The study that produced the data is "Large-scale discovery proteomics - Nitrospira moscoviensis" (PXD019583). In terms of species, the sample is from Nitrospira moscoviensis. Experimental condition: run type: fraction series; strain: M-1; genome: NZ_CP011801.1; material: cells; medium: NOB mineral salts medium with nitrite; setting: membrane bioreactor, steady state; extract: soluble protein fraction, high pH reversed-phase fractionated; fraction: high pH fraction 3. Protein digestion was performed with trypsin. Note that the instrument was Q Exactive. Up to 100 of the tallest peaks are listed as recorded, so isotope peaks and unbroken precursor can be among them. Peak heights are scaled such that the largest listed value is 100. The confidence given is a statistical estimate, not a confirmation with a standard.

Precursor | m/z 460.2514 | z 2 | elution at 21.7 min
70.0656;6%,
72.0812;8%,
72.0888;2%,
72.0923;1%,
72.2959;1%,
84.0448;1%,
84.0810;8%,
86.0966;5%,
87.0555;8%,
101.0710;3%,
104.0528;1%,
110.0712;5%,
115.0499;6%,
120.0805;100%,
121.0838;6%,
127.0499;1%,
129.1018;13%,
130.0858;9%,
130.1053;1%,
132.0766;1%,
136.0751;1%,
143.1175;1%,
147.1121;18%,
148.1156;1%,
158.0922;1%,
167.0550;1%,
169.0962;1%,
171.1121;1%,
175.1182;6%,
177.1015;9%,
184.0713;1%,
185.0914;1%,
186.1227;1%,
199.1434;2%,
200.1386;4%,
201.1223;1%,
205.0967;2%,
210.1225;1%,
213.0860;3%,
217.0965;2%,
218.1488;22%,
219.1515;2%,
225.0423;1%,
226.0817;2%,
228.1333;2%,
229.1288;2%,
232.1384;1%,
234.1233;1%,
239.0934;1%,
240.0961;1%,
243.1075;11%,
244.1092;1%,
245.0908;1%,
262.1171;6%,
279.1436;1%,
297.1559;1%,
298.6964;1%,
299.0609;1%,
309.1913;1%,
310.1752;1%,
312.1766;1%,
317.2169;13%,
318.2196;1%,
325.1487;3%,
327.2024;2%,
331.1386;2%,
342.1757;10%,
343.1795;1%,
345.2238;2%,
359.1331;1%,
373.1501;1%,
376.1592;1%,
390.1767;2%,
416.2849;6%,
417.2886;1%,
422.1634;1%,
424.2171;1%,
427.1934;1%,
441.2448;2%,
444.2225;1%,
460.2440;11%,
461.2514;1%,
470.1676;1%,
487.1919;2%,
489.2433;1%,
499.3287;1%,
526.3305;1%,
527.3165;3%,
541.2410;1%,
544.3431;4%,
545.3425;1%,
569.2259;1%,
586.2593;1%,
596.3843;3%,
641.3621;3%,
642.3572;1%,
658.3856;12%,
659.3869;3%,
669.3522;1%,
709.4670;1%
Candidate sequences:
* GGFNQVVAK (confidence 99%)
PTMs: none; Elemental formula: C41H66N12O12; Matched intensity: 78%; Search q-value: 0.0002; Source protein: Putative NADH-quinone oxidoreductase, subunit G (NITMOv2_0163, A0A0K2G6N0); Species: Nitrospira moscoviensis; Neutral mass: 918.488 Da
Explained peaks:
72.0812: Imm-V
84.0448: Imm-Q-NH3
84.0810: Imm-K-NH3
87.0555: a2
101.0710: Imm-Q
115.0499: b2
120.0805: Imm-F
121.0838: Imm-F M+1
129.1018: y1-H2O
130.0858: y1-NH3
130.1053: y1-H2O M+1
143.1175: int(VA-CO)
147.1121: y1
148.1156: y1 M+1
171.1121: int(VA)
177.1015: int(GF-CO)
199.1434: int(VV)
200.1386: y2-H2O
201.1223: y2-NH3
205.0967: int(GF)
218.1488: y2
219.1515: y2 M+1
228.1333: int(QV)
234.1233: a3
243.1075: int(NQ)
244.1092: int(NQ) M+1
262.1171: b3
317.2169: y3
318.2196: y3 M+1
327.2024: int(QVV)
342.1757: int(NQV)
343.1795: int(NQV) M+1
359.1331: b4-NH3
376.1592: b4
390.1767: int(FNQ)
416.2849: y4
417.2886: y4 M+1
441.2448: int(NQVV)
487.1919: b5-NH3
489.2433: int(FNQV)
527.3165: y5-NH3
544.3431: y5
545.3425: y5 M+1
586.2593: b6-NH3
641.3621: y6-NH3
658.3856: y6
659.3869: y6 M+1